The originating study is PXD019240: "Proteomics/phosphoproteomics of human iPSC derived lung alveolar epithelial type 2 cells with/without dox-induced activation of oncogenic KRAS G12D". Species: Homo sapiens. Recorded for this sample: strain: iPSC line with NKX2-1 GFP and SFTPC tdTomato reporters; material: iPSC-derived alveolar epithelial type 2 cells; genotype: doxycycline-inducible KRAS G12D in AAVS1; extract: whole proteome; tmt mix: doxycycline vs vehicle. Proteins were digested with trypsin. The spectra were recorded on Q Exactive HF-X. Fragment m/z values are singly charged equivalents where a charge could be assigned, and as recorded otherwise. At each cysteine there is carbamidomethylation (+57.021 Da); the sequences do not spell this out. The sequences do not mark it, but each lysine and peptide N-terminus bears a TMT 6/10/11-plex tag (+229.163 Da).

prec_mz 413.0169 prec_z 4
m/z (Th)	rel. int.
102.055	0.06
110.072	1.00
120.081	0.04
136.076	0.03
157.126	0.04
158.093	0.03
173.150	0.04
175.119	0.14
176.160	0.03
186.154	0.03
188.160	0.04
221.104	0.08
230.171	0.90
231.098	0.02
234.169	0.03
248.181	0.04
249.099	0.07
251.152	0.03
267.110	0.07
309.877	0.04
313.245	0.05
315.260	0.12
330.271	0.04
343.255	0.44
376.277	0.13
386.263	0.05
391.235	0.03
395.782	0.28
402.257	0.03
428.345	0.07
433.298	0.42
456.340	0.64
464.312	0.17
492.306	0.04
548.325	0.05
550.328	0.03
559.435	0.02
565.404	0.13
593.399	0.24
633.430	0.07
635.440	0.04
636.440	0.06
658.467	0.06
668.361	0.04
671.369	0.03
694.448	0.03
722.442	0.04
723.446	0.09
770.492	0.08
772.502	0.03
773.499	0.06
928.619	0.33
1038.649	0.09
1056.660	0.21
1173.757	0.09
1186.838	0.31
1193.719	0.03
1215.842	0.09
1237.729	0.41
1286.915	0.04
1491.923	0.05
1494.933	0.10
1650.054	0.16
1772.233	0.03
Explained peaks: 376.277 -> y1+, 433.298 -> y2+, 395.782 -> y3++, 464.312 -> y4++, 309.877 -> y4+++, 1056.660 -> y5+, 1193.719 -> y6+, 343.255 -> b1+, 456.340 -> b2+, 593.399 -> b3+, 722.442 -> b4+, 1038.649 -> y5-H2O+, 315.260 -> a1+, 428.345 -> a2+, 565.404 -> a3+, 694.448 -> a4+, 249.099 -> int(HE-H2O), 251.152 -> int(LH), 267.110 -> int(HE), 102.055 -> immonium E, 110.072 -> immonium H, 230.171 -> intact tag
Ranked matches: {"LLHEHKGK": 0.99}
Mods: only the fixed ones | Chemical formula: C67[13C]12H132N17[15N]3O17 | Calculated mass: 1648.0393 Da | Error: -0.5 ppm | Share of listed intensity explained: 63% | Backbone bonds with an ion: 7 of 7 | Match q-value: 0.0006 | Protein: RAF proto-oncogene serine/threonine-protein kinase (RAF1, P04049) | Position in protein: 101-108 | Precursor neutral mass: 1648.038 Da